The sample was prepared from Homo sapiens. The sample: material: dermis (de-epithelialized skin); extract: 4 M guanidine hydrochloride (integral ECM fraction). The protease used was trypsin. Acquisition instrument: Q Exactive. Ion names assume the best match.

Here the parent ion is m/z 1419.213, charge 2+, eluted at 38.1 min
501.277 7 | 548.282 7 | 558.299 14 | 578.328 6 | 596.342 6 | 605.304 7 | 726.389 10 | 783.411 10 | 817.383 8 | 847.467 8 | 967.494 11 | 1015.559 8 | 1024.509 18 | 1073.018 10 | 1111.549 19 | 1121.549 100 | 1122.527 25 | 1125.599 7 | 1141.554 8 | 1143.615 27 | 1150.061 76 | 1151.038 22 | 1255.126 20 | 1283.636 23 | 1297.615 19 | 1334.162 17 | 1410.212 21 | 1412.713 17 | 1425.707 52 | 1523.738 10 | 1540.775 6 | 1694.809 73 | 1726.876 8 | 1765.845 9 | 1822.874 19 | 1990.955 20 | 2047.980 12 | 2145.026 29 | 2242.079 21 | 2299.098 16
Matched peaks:
501.277	y5
558.299	y6 +G
726.389	y8 +PA
783.411	y9 +G
967.494	y11 +PS
1024.509	y12 +G
1111.549	y13 +S
1297.615	y15 +GE
1425.707	y16 +K
1694.809	y19 +PGD
1765.845	y20 +A
1822.874	y21 +G
1990.955	y23 +PA
2047.980	y24 +G
2145.026	y25 +P
1073.018	y25(2+)
2242.079	y26 +P
1121.549	y26(2+)
2299.098	y27 +G
1150.061	y27(2+)
1255.126	y29(2+) +PI
1283.636	y30(2+) +G
1334.162	y31(2+) +T
596.342	b7
847.467	b10 +PPG
1015.559	b12 +PA
1143.615	b14 +GA
1412.713	b17 +PGD
1726.876	b20 +KGE
1141.554	y27-NH3(2+)
578.328	b7-H2O
1125.599	b14-H2O
1410.212	precursor-H2O(2+)
Peptide: GLTGPIGPPGPAGAPGDKGESGPSGPAGPTGAR
Confidence in the match: 0.99
Modified residues: none
Formula: C121H193N37O42
Calculated mass: 2836.4104 Da
Intensity explained: 89%
Backbone bonds with an ion: 20 of 32
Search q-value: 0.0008
Source protein: Collagen alpha-1(I) chain (COL1A1, P02452)
Organism: Homo sapiens
Residues the ladder does not order: G1-L2, P5-I6, P11-A12, P15-D17, G19-E20, P23-S24, P26-A27, P29-R33